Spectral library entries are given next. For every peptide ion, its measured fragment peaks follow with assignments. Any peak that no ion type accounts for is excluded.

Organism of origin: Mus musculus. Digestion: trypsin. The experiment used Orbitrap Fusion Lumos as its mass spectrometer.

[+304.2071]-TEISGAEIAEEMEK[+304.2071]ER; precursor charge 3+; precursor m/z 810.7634
102.055:239 (imm E)
175.120:999 (y1)
305.217:754 (cleaved tag)
406.265:315 (b1)
498.779:162 (y5^2)
507.318:159 (a2)
535.305:869 (b2)
563.302:180 (y6^2)
648.390:593 (b3)
735.422:235 (b4)
792.445:422 (b5)
863.492:433 (b6)
992.525:755 (b7)
996.539:325 (y5)
1105.611:184 (b8)
1125.595:313 (y6)
1254.647:374 (y7)
1325.673:594 (y8)
1438.766:236 (y9)
1567.811:170 (y10)
1782.896:203 (y13)
Estimated confidence: very strong, 99%

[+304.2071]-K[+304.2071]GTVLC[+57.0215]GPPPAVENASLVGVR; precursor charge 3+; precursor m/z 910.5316
155.083:110 (GP internal)
175.120:250 (y1)
195.115:63 (PP internal)
266.151:87 (PPA internal)
305.217:131 (cleaved tag)
315.116:87 (C[+57.0215]GP internal)
331.211:70 (y3)
363.205:68 (PPPA internal)
369.264:72 (b1^2)
430.280:99 (y4)
448.298:605 (b3^2)
497.833:671 (b4^2)
554.376:478 (b5^2)
606.343:92 (y12^2)
630.396:142 (y6)
634.394:415 (b6^2)
654.869:398 (y13^2)
662.902:999 (b7^2)
701.436:163 (y7)
703.399:83 (y14^2)
711.430:152 (b8^2)
737.517:177 (b1)
815.477:410 (y8)
895.594:123 (b3)
944.523:344 (y9)
994.660:165 (b4)
1043.592:251 (y10)
1107.751:131 (b5)
1114.628:245 (y11)
1211.680:862 (y12)
1291.717:122 (y13-17)
1308.731:945 (y13)
1324.797:118 (b7)
1405.792:310 (y14)
1462.803:304 (y15)
1622.831:187 (y16)
1735.931:65 (y17)
Estimated confidence: very strong, 99%

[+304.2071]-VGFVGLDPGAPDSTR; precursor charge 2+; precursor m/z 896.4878
120.082:116 (imm F)
175.120:57 (y1)
305.216:65 (cleaved tag)
363.199:127 (y3)
376.292:47 (a1)
404.286:55 (b1)
461.304:27 (b2)
558.257:65 (y5-17)
575.275:27 (y5)
580.380:28 (a3)
608.377:56 (b3)
707.449:35 (b4)
764.471:30 (b5)
782.390:27 (y8-18)
783.360:31 (y8-17)
800.393:999 (y8)
992.583:55 (b7)
Estimated confidence: very strong, 99%

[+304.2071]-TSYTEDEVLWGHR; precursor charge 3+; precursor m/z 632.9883
102.055:608 (imm E)
110.072:440 (imm H)
136.076:999 (imm Y)
158.094:92 (y1-17)
159.092:365 (imm W)
167.095:84 (GH-28 internal)
175.120:720 (y1)
195.089:183 (GH internal)
203.105:87 (TE-28 internal)
217.085:76 (ED-28 internal)
227.068:129 (ED-18 internal)
231.101:132 (TE internal)
245.078:256 (ED internal)
295.154:171 (y2-17)
305.216:261 (cleaved tag)
312.180:107 (y2)
346.129:118 (TED internal)
352.173:241 (y3-17)
369.200:502 (y3)
381.171:84 (WGH internal)
406.265:391 (b1)
475.286:237 (b2-18)
493.298:876 (b2)
538.261:140 (y4-17)
555.281:826 (y4)
628.362:337 (a3)
638.358:146 (b3-18)
651.343:92 (y5-17)
656.359:783 (b3)
668.365:839 (y5)
739.405:271 (b4-18)
757.402:289 (b4)
767.436:317 (y6)
886.466:188 (b5)
896.488:194 (y7)
1001.482:411 (b6)
1011.498:204 (y8)
1130.529:230 (b7)
1140.550:83 (y9)
Estimated confidence: very strong, 99%

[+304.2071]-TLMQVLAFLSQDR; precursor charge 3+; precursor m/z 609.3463
101.072:391 (imm Q)
104.054:489 (imm M)
120.082:519 (imm F)
175.120:415 (y1)
305.215:165 (cleaved tag)
406.265:272 (b1)
505.237:228 (y4)
519.349:888 (b2)
650.387:930 (b3)
765.388:368 (y6)
778.452:999 (b4)
836.434:455 (y7)
877.513:279 (b5)
949.518:188 (y8)
Estimated confidence: very strong, 99%